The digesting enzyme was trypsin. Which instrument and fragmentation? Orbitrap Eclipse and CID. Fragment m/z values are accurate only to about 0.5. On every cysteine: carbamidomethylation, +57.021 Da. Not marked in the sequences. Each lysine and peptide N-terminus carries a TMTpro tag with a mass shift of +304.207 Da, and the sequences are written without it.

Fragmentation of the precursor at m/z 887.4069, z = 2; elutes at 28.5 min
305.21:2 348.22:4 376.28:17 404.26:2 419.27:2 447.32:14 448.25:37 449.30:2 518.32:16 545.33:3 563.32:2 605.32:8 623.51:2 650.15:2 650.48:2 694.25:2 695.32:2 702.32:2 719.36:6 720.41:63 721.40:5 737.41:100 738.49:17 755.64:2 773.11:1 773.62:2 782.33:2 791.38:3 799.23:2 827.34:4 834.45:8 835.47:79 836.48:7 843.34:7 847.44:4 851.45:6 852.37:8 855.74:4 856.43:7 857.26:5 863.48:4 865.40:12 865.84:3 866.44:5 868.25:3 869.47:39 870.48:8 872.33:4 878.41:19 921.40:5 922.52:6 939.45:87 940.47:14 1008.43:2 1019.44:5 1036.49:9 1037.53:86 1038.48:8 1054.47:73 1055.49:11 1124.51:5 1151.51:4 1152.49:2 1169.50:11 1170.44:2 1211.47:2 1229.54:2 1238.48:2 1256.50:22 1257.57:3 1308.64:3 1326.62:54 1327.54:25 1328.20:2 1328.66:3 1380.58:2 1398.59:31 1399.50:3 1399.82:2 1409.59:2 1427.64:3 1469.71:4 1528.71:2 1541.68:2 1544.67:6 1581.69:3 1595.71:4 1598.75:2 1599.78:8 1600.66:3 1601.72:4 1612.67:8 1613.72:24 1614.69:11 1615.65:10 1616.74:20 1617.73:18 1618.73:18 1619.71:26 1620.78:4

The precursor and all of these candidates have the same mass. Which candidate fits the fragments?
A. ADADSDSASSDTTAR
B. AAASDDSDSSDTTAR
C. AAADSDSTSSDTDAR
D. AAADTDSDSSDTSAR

The answer is B. Ion types: b and y; matched: 14 for A, 24 for B, 14 for C and 9 for D.

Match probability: 99%
Identified fragments: 348.22 a_1; 376.28 b_1; 419.27 a_2; 447.32 b_2; 448.25 y_4; 449.30 y_4 iso1; 518.32 b_3; 545.33 y_5-H2O; 563.32 y_5; 605.32 b_4; 719.36 y_7-H2O; 720.41 b_5; 721.40 b_5 iso1; 737.41 y_7; 738.49 y_7 iso1; 834.45 y_8-H2O; 835.47 b_6; 836.48 b_6 iso1; 852.37 y_8; 878.41 precursor-H2O²⁺; 921.40 y_9-H2O; 922.52 b_7; 939.45 y_9; 940.47 y_9 iso1; 1019.44 b_8-H2O; 1036.49 y_10-H2O; 1037.53 b_8; 1038.48 b_8 iso1; 1054.47 y_10; 1055.49 y_10 iso1; 1124.51 b_9; 1151.51 y_11-H2O; 1169.50 y_11; 1170.44 y_11 iso1; 1238.48 y_12-H2O; 1256.50 y_12; 1257.57 y_12 iso1; 1308.64 b_11-H2O; 1326.62 b_11; 1327.54 y_13; 1380.58 y_14-H2O; 1398.59 y_14; 1399.50 y_14 iso1; 1409.59 b_12-H2O; 1427.64 b_12; 1528.71 b_13; 1581.69 b_14-H2O; 1599.78 b_14; 1600.66 b_14 iso1